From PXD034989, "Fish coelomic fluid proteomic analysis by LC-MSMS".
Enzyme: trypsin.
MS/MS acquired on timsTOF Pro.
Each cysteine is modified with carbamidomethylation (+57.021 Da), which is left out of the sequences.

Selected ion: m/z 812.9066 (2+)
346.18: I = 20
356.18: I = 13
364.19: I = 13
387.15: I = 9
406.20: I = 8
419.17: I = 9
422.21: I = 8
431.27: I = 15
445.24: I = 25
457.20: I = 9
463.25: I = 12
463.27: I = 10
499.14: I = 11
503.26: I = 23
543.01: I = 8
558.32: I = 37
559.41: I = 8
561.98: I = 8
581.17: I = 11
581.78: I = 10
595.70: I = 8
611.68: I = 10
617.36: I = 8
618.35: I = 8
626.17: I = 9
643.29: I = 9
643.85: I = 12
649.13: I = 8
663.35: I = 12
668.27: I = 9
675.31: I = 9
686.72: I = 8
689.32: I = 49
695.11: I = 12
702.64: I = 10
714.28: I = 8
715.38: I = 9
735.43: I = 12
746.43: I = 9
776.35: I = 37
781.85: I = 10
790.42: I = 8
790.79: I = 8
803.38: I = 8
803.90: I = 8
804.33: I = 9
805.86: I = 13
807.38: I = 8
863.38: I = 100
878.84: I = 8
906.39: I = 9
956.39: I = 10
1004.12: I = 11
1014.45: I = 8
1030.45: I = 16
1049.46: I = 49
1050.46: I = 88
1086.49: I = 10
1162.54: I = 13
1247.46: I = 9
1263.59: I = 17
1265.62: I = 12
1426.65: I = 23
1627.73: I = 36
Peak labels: internal VYT at 364.19; y4 at 406.20; b4-H2O at 445.24; b4 at 463.25; y5 at 503.26; b5-H2O at 558.32; y11²⁺ at 581.78; y7 at 689.32; y8 at 776.35; precursor-H2O²⁺ at 803.90; y9 at 863.38; y10 at 1049.46; y11 at 1162.54; y12 at 1263.59; y13 at 1426.65
Putative peptide: VVYTIWSSGEPSGSR
How sure: secure
Modified residues: none; Monoisotopic mass: 1623.7893 Da; Error: +5.8 ppm; Share of listed intensity explained: 42%; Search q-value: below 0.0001; Precursor neutral mass: 1623.799 Da